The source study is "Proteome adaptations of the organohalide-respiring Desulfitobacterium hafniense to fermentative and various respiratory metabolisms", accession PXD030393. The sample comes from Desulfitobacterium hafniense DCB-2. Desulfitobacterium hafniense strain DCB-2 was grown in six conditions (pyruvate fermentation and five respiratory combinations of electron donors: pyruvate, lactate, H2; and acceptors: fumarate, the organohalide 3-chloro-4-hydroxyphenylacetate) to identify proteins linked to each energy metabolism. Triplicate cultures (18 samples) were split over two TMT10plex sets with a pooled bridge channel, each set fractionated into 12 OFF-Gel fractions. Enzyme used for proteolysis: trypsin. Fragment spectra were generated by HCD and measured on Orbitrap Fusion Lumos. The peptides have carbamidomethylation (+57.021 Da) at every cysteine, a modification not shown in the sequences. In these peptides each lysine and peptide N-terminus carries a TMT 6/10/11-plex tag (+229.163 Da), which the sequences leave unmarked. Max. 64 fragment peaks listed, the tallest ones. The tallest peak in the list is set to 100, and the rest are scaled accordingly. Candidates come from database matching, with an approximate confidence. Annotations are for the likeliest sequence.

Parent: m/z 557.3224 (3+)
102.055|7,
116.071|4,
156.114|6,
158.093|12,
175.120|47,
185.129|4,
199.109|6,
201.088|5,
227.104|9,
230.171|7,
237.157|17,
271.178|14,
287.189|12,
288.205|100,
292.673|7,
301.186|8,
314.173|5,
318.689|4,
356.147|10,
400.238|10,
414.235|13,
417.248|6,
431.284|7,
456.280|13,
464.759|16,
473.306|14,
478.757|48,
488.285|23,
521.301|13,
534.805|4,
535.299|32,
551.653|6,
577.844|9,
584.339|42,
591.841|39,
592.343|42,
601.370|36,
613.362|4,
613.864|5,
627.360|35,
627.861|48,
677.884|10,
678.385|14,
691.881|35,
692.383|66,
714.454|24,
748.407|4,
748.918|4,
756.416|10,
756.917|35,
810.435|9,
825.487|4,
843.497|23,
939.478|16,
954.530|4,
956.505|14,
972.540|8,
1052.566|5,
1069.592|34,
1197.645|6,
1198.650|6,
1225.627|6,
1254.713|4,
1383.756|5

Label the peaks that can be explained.
y1 +R 175.120; y2 +I 288.205; y3 +E 417.248; y4 +A 488.285; y6 +IL 714.454; y7 +E 843.497; y8 +E 972.540; y10 +QP 1197.645; b2 +SR 473.306; b2++ 237.157; b3 +Q 601.370; b3++ 301.186; b5++ +PE 414.235; b6 +E 956.505; b6++ 478.757; b7 +I 1069.592; b7++ 535.299; b8++ +L 591.841; b9++ +A 627.360; b10++ +E 691.881; y1-NH3 158.093; y2-NH3 271.178; y7-H2O 825.487; y8-H2O 954.530; b2-NH3 456.280; b3-NH3 584.339; b3-NH3++ 292.673; b5-NH3 810.435; b6-NH3 939.478; b7-NH3 1052.566; precursor-NH3+++ 551.653; LA internal 185.129; PE-CO internal 199.109; AE internal 201.088; PE internal 227.104; LAE internal 314.173; PEE internal 356.147; E immonium 102.055; intact tag 230.171; b8++ M+1 592.343; b9++ M+1 627.861; y10 M+1 1198.650

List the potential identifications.
  SRQPEEILAEIR, very strong, 99%